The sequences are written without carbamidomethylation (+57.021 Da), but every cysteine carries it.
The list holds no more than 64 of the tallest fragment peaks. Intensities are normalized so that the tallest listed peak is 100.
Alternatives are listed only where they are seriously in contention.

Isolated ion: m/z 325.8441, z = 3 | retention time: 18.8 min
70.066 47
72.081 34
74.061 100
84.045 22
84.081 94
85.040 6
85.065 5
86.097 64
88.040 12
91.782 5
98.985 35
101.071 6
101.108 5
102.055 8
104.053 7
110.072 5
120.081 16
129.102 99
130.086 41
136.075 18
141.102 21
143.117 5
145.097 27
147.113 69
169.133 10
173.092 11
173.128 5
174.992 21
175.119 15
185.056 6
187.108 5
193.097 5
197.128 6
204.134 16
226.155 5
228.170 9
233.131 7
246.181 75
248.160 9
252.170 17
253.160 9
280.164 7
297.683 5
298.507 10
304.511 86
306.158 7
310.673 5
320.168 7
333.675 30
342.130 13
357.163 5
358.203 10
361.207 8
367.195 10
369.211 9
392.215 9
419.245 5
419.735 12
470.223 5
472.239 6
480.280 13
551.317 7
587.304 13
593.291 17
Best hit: M(ox)IKPEDVK (99%)
Theoretical neutral mass: 974.5107 Da
Precursor mass error: -0.2 ppm
Explained intensity: 67%
Bonds covered: 5 of 7
Neutral mass: 974.510 Da
Order taken from the database: M1-I2, P4-E5
Peak labels:
70.066 47 immonium P
72.081 34 immonium V
74.061 100 y1 2+
84.045 22 immonium E-H2O
84.081 94 immonium K-NH3
85.040 6 n/a
85.065 5 n/a
86.097 64 immonium L/I
88.040 12 immonium D
91.782 5 n/a
98.985 35 n/a
101.071 6 n/a
101.108 5 immonium K
102.055 8 immonium E
104.053 7 immonium M
110.072 5 n/a
120.081 16 n/a
129.102 99 y1-H2O
130.086 41 y1-NH3
136.075 18 n/a
141.102 21 n/a
143.117 5 n/a
145.097 27 n/a
147.113 69 y1
169.133 10 n/a
173.092 11 n/a
173.128 5 n/a
174.992 21 n/a
175.119 15 n/a
185.056 6 n/a
187.108 5 n/a
193.097 5 n/a
197.128 6 b2-CH4SO
204.134 16 n/a
226.155 5 n/a
228.170 9 y2-H2O
233.131 7 a2
246.181 75 y2
248.160 9 n/a
252.170 17 n/a
253.160 9 n/a
280.164 7 n/a
297.683 5 n/a
298.507 10 n/a
304.511 86 precursor-CH4SO 3+
306.158 7 n/a
310.673 5 n/a
320.168 7 precursor-NH3 3+
333.675 30 n/a
342.130 13 int PED
357.163 5 b6-NH3 2+
358.203 10 y6 2+
361.207 8 y3
367.195 10 n/a
369.211 9 n/a
392.215 9 n/a
419.245 5 n/a
419.735 12 n/a
470.223 5 int KPED
472.239 6 y4-H2O
480.280 13 n/a
551.317 7 b5-CH4SO
587.304 13 y5
593.291 17 n/a

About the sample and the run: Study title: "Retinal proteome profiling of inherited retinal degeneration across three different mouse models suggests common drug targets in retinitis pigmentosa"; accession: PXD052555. Organism of origin: Mus musculus. Retinal proteomes of inherited retinal degeneration mouse models were compared with age- and sex-matched wild-type mice to find shared disease pathways and possible drug targets in retinitis pigmentosa. This set holds the rd10 cohort reared in darkness to postnatal day 28, then moved to cyclic light and sampled at postnatal day 38, with 6 rd10 and 6 wild-type retinas analysed by data-dependent acquisition. Protease for the digest: trypsin. For these measurements the instrument was Q Exactive and fragmentation was done by HCD.